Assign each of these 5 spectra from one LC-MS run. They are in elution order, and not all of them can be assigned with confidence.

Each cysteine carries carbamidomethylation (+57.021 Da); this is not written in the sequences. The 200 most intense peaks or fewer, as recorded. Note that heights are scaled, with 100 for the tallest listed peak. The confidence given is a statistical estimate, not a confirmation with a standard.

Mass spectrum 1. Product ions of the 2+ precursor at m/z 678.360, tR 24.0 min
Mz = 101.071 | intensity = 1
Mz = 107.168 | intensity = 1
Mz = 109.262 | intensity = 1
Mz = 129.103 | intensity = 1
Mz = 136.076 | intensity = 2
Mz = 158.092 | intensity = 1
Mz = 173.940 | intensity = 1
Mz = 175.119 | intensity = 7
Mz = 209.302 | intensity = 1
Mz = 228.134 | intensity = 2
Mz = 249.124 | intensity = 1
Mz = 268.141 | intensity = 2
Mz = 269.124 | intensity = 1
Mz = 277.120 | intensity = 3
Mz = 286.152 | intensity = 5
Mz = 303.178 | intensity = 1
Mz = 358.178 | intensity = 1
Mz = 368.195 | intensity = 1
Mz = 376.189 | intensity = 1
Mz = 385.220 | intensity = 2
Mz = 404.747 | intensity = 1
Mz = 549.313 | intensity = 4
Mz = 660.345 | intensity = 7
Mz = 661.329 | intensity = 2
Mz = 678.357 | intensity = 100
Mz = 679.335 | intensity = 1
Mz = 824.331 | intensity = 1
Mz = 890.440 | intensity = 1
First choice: no confident match

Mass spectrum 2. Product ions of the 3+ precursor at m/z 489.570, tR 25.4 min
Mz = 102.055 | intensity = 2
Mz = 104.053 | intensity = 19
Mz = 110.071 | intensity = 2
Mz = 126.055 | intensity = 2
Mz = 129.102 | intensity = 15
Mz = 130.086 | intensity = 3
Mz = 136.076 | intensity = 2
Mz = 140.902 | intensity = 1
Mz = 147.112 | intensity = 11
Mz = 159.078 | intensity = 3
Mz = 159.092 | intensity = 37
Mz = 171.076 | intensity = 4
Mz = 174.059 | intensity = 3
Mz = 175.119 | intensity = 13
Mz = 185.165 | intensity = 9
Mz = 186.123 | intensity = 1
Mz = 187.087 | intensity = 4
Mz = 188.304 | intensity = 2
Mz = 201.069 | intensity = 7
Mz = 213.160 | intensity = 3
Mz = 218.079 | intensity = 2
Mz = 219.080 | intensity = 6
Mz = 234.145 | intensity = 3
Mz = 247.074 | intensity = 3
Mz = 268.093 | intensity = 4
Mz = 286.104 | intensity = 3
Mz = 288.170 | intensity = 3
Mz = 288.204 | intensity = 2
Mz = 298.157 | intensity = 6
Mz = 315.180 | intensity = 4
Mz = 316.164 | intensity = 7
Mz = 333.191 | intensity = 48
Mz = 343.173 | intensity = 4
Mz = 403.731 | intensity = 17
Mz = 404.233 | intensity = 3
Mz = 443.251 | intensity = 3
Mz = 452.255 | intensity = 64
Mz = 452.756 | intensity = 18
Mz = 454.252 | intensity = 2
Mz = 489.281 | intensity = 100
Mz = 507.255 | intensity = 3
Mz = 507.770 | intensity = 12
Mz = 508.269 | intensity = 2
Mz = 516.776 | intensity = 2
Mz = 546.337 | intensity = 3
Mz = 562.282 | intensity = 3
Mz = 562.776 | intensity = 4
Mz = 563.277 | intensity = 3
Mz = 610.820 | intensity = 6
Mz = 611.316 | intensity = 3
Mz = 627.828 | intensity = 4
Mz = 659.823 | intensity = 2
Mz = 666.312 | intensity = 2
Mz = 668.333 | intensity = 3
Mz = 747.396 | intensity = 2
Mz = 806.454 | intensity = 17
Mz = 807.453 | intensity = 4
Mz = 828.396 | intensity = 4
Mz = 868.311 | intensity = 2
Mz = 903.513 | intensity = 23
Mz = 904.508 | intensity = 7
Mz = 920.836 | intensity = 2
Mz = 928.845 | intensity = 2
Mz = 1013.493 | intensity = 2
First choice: no reliable match

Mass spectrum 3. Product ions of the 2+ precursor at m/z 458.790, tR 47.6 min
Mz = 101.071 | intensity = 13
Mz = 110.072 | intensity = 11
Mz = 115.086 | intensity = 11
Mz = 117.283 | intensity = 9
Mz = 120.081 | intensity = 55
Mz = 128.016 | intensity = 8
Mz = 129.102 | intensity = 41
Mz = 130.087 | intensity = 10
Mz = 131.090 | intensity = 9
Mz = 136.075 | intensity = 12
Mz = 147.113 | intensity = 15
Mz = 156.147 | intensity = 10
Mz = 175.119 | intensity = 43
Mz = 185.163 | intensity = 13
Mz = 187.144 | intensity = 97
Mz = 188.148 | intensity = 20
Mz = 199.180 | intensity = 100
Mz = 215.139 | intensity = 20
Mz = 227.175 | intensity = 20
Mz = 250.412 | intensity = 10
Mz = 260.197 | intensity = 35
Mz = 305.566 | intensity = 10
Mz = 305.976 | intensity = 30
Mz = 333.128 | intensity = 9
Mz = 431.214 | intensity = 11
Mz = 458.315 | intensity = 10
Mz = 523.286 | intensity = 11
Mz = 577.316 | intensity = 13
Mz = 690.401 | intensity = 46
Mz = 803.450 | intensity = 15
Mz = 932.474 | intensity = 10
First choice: LLLTTDLK
ID confidence: 0.80
Alternative assignments: LLLSLETK - 0.05; none of these - 0.15
Peaks accounted for (top candidate): y1+ +K = 147.11; y2+ +L = 260.20; y5+ +TTD = 577.32; y6+ +L = 690.40; b2+ +LL = 227.18; y1-H2O+ = 129.10; y1-NH3+ = 130.09; a2+ = 199.18; internal-LTTD = 431.21

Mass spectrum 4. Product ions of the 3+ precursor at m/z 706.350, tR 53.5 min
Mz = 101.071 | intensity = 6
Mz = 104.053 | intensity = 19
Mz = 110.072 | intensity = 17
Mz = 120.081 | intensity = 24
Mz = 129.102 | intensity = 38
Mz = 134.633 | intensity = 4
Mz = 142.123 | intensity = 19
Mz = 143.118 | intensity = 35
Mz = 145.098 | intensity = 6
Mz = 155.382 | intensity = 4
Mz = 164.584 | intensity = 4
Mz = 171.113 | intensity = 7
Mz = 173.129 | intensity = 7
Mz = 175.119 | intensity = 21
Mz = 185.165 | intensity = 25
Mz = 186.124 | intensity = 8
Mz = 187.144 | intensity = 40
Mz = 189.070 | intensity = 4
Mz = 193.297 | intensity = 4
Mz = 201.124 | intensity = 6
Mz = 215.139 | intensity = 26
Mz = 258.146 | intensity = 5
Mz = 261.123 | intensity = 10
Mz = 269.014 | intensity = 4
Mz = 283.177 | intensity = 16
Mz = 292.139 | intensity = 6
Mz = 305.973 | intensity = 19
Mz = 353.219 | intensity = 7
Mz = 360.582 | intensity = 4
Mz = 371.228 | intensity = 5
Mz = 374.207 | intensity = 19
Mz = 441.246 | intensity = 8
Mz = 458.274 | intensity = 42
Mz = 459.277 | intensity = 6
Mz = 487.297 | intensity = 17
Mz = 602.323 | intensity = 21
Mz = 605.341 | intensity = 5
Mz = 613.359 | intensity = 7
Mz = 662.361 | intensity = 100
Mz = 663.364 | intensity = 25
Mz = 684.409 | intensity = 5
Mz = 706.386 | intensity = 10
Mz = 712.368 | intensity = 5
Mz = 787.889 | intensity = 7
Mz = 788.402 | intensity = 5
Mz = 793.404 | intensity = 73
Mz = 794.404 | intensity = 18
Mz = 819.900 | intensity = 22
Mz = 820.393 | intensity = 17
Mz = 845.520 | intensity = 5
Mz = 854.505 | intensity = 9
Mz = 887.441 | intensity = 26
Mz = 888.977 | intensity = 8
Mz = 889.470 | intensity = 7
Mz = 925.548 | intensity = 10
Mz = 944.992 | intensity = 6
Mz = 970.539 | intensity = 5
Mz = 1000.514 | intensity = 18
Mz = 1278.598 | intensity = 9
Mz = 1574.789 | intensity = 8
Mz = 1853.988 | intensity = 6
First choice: no peptide assigned

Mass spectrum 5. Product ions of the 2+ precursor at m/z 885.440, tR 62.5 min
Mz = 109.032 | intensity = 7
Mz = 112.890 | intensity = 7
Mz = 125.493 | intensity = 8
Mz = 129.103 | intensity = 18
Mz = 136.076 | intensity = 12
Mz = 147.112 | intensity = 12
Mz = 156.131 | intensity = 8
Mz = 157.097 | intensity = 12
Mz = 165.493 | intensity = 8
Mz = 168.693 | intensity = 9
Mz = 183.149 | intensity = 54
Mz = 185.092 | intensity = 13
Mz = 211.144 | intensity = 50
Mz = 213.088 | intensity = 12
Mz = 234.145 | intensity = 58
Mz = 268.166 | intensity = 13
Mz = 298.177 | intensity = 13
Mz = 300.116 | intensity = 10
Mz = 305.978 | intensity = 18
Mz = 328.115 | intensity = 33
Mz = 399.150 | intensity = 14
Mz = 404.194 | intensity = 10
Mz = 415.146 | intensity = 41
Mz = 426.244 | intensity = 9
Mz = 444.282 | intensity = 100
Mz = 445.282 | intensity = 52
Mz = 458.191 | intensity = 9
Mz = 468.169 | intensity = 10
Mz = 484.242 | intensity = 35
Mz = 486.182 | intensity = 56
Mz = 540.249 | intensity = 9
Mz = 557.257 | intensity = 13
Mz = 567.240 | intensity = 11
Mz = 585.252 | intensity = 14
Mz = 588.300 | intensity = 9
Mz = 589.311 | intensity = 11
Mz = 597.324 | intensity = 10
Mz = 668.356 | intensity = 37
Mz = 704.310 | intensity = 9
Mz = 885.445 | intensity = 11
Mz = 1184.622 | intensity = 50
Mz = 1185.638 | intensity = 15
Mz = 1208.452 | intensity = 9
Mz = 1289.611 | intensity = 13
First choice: unknown

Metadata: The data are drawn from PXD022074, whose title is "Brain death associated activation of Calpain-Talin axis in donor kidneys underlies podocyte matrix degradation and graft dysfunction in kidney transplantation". The sample was sourced from Homo sapiens. Biopsies homogenised in RIPA with inhibitors; pools of five per outcome separated by SDS-PAGE, lanes cut into horizontal slices, in-gel reduction, alkylation and trypsin digestion; nano-UHPLC-MS/MS on Q Exactive HF, label-free. Experimental condition: run type: fraction series; material: kidney cortex biopsy, pooled; fraction: gel slice 05. enzyme=trypsin. Mass spectrometer: Q Exactive HF.